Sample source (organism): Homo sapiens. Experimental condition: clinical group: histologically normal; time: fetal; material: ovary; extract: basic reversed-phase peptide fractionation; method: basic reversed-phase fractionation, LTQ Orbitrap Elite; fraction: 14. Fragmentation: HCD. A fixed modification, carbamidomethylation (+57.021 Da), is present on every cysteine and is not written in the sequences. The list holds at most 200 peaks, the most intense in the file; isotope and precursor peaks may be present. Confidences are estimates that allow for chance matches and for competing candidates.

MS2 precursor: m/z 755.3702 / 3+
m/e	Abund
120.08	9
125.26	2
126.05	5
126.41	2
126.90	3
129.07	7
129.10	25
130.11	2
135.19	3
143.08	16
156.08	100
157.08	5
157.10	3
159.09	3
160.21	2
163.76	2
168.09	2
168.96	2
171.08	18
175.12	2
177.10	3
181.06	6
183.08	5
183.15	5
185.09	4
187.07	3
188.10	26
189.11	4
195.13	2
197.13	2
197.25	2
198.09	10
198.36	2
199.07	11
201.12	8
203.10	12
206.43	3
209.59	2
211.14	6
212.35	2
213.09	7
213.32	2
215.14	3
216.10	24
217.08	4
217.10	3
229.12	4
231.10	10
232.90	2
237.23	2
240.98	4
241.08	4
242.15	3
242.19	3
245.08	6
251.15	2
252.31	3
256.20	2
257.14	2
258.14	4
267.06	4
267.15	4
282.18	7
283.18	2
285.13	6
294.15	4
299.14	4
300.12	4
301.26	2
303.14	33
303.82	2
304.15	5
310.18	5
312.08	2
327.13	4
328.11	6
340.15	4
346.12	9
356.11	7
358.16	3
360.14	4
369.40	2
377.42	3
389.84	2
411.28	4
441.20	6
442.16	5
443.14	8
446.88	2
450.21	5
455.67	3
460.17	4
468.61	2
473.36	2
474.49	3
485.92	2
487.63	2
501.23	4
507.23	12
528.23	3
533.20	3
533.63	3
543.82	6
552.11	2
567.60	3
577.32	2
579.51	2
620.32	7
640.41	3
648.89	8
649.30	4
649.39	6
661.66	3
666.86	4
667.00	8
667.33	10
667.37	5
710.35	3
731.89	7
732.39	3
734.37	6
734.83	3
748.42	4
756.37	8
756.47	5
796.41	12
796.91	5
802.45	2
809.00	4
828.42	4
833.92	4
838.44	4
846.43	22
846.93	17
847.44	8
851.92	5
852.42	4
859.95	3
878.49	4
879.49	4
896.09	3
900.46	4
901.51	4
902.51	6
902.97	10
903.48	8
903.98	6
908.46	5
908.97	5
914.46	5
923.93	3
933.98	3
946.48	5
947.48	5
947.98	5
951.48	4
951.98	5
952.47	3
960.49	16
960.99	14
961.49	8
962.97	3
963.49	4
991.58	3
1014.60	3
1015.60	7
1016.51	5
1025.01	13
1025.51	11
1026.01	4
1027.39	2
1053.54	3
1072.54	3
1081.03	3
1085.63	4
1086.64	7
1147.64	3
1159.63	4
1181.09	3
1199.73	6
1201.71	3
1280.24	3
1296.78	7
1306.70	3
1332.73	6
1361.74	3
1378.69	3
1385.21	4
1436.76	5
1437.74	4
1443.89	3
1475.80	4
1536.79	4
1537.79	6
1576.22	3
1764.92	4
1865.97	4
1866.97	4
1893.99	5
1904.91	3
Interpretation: NTEDLTEEWLREKLGFFH
ID confidence: almost certain
Alternatives: none
Modified residues: none
Mass error: -1.0 ppm
Intensity explained: 46%
Bonds covered: 11 of 17
Observed mass: 2263.089 Da
Fragment matches: 120.08 F immonium | 156.08 y1 | 157.08 y1 isotope | 159.09 W immonium | 188.10 a2 | 189.11 a2 isotope | 197.13 internal-LT-H2O | 198.09 b2-H2O | 199.07 b2-NH3 | 201.12 internal-DL-CO | 203.10 internal-TE-CO | 213.09 internal-TE-H2O | 215.14 internal-LT | 216.10 b2 | 217.08 internal-ED-CO | 217.10 b2 isotope | 229.12 internal-DL | 231.10 internal-TE | 242.19 internal-KL | 245.08 internal-ED | 258.14 internal-EK | 285.13 y2-H2O | 303.14 y2 | 304.15 y2 isotope | 327.13 b3-H2O | 328.11 b3-NH3 | 340.15 internal-EDL-H2O | 346.12 internal-TED | 358.16 internal-EDL | 360.14 internal-TEE | 442.16 b4-H2O | 443.14 b4-NH3 | 450.21 y3 | 460.17 b4 | 507.23 y4 | 620.32 y5 | 666.86 y10^2+ | 748.42 y6 | 846.43 y13^2+ | 846.93 y13^2+ isotope | 902.97 y14^2+ | 903.48 y14^2+ isotope | 903.98 y14^2+ 2nd isotope | 951.48 y15-H2O^2+ | 951.98 y15-H2O^2+ isotope | 960.49 y15^2+ | 960.99 y15^2+ isotope | 961.49 y15^2+ 2nd isotope | 1025.01 y16^2+ | 1025.51 y16^2+ isotope | 1026.01 y16^2+ 2nd isotope | 1332.73 y10